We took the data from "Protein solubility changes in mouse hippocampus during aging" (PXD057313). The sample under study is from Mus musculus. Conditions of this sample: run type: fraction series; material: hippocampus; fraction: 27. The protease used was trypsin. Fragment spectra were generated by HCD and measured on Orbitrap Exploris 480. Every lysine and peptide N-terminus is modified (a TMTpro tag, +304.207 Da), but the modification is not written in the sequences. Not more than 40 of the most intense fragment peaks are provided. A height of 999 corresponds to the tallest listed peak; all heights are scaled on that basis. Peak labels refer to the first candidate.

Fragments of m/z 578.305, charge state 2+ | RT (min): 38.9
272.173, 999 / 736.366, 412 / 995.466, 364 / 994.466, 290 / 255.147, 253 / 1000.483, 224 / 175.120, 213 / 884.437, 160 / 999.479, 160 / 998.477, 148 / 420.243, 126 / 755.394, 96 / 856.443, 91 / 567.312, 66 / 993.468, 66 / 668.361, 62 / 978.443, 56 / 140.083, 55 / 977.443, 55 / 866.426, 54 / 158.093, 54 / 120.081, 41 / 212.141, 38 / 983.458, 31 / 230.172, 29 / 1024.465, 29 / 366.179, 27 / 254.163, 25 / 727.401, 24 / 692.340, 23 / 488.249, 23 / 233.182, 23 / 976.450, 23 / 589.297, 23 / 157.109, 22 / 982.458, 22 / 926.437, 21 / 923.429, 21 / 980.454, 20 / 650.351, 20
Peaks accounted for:
y1 +R 175.120
y2 +P 272.173
y4 +SE 488.249
y5 +T 589.297
y6 +F 736.366
b1 +D 420.243
b2 +F 567.312
b3 +T 668.361
b4 +S 755.394
b5 +E 884.437
y1-H2O 157.109
y1-NH3 158.093
y2-H2O 254.163
y2-NH3 255.147
b3-H2O 650.351
b5-H2O 866.426
a4 727.401
a5 856.443
imm. F 120.081
Peptide call: DFTSEPR, 99%
Mods: only the fixed ones
Chemical formula: C44[13C]7H79N11[15N]2O17
Monoisotopic mass: 1154.5892 Da
Intensity explained: 62%
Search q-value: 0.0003
Residues whose order the peaks leave open: none